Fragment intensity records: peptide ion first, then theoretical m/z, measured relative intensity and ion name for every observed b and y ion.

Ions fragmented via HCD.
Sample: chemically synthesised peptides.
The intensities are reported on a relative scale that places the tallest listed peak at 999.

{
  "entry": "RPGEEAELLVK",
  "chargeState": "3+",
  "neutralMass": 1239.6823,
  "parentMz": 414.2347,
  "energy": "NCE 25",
  "data": [[147.113, 403, "y1"], [220.616, 46, "b4++"], [236.678, 67, "y4++"], [246.181, 440, "y2"], [254.161, 729, "b2"], [285.138, 118, "b5++"], [301.200, 15, "y5++"], [311.183, 308, "b3"], [320.656, 214, "b6++"], [336.718, 111, "y6++"], [359.265, 451, "y3"], [385.177, 106, "b7++"], [440.225, 818, "b4"], [441.719, 79, "b8++"], [472.349, 799, "y4"], [498.261, 38, "b9++"], [569.268, 999, "b5"], [601.392, 779, "y5"], [640.305, 430, "b6"], [672.429, 619, "y6"], [769.348, 300, "b7"], [801.472, 216, "y7"], [882.432, 103, "b8"], [995.516, 63, "b9"]]
}

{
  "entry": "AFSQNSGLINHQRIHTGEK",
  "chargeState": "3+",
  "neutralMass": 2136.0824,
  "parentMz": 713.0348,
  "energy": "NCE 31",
  "data": [[147.113, 105, "y1"], [219.113, 406, "b2"], [434.225, 101, "y4"], [571.283, 83, "y5"], [585.289, 222, "b11++"], [666.860, 69, "y11++"], [751.913, 306, "y13++"], [795.429, 594, "y14++"], [852.440, 884, "b15++"], [852.450, 884, "y15++"], [916.480, 253, "y16++"], [959.996, 999, "y17++"]]
}

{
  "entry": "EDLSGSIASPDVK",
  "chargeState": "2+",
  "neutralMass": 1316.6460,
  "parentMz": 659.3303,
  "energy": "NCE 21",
  "data": [[147.113, 128, "y1"], [245.077, 396, "b2"], [246.181, 129, "y2"], [358.161, 261, "b3"], [361.208, 18, "y3"], [445.193, 177, "b4"], [458.261, 553, "y4"], [480.753, 62, "y10++"], [502.214, 51, "b5"], [537.295, 190, "y11++"], [545.293, 672, "y5"], [589.246, 110, "b6"], [594.809, 17, "y12++"], [616.330, 999, "y6"], [702.330, 103, "b7"], [729.414, 428, "y7"], [773.368, 121, "b8"], [816.446, 271, "y8"], [860.400, 100, "b9"], [873.468, 721, "y9"], [960.500, 706, "y10"], [1072.479, 29, "b11"], [1073.584, 142, "y11"], [1171.548, 44, "b12"], [1188.611, 15, "y12"]]
}

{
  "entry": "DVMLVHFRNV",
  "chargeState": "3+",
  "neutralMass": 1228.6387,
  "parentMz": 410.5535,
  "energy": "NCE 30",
  "data": [[118.086, 83, "y1"], [215.103, 203, "b2"], [232.129, 10, "y2"], [336.682, 769, "y5++"], [346.143, 49, "b3"], [386.217, 497, "y6++"], [388.230, 72, "y3"], [442.759, 305, "y7++"], [499.766, 46, "b8++"], [508.279, 999, "y8++"], [535.299, 451, "y4"], [557.813, 28, "y9++"], [672.358, 621, "y5"], [771.426, 368, "y6"], [884.510, 76, "y7"]]
}

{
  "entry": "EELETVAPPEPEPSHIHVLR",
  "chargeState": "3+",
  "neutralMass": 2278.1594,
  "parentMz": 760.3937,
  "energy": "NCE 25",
  "data": [[259.092, 63, "b2"], [372.177, 13, "b3"], [479.783, 16, "y8++"], [501.219, 42, "b4"], [592.830, 51, "y10++"], [701.335, 21, "b6"], [705.878, 72, "y12++"], [754.404, 999, "y13++"], [772.372, 54, "b7"], [789.923, 365, "y14++"], [839.457, 83, "y15++"], [889.981, 136, "y16++"], [954.502, 75, "y17++"], [1011.044, 26, "y18++"], [1184.653, 51, "y10"]]
}

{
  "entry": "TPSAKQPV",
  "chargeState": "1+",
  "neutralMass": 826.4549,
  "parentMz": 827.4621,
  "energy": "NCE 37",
  "data": [[199.108, 683, "b2"], [215.139, 370, "y2"], [286.140, 533, "b3"], [357.177, 621, "b4"], [485.272, 999, "b5"], [613.330, 690, "b6"]]
}

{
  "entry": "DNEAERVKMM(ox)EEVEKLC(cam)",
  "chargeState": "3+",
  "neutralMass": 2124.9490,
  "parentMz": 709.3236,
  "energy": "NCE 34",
  "data": [[179.048, 999, "y1"], [230.077, 187, "b2"], [292.133, 156, "y2"], [358.154, 38, "b6++"], [359.120, 80, "b3"], [420.228, 81, "y3"], [430.157, 13, "b4"], [471.736, 7, "b8++"], [527.233, 9, "y8++"], [537.256, 55, "b9++"], [549.270, 60, "y4"], [610.774, 13, "b10++"], [648.339, 54, "y5"], [675.295, 31, "b11++"], [715.301, 87, "b6"], [739.816, 45, "b12++"], [777.381, 33, "y6"], [789.350, 31, "b13++"], [814.369, 78, "b7"], [853.872, 43, "b14++"], [884.426, 28, "y14++"], [906.424, 27, "y7"], [917.919, 47, "b15++"], [942.464, 119, "b8"], [948.947, 16, "y15++"], [974.461, 37, "b16++"], [1073.504, 26, "b9"], [1478.625, 11, "b12"]]
}

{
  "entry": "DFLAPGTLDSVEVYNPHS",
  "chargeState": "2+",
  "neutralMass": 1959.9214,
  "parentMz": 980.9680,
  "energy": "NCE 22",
  "data": [[243.109, 23, "y2"], [263.103, 110, "b2"], [340.162, 67, "y3"], [376.187, 371, "b3"], [447.224, 250, "b4"], [454.204, 61, "y4"], [544.277, 10, "b5"], [601.298, 6, "b6"], [617.268, 69, "y5"], [702.346, 19, "b7"], [716.336, 37, "y6"], [757.860, 999, "y14++"], [793.378, 247, "y15++"], [815.430, 26, "b8"], [845.379, 50, "y7"], [849.920, 36, "y16++"], [923.455, 4, "y17++"], [928.447, 12, "b17++"], [930.457, 5, "b9"], [944.447, 13, "y8"], [1017.489, 4, "b10"], [1031.479, 28, "y9"], [1116.557, 13, "b11"], [1146.506, 48, "y10"], [1245.600, 9, "b12"], [1259.590, 23, "y11"], [1344.668, 13, "b13"], [1360.638, 6, "y12"], [1417.659, 7, "y13"], [1507.731, 3, "b14"], [1514.712, 65, "y14"]]
}

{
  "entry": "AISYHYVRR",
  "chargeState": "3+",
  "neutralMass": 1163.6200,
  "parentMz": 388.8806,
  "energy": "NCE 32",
  "data": [[175.119, 485, "y1"], [185.128, 71, "b2"], [297.180, 29, "y4++"], [331.220, 22, "y2"], [365.709, 231, "y5++"], [430.288, 34, "y3"], [447.241, 134, "y6++"], [490.757, 999, "y7++"], [547.299, 130, "y8++"], [593.352, 100, "y4"], [730.411, 36, "y5"]]
}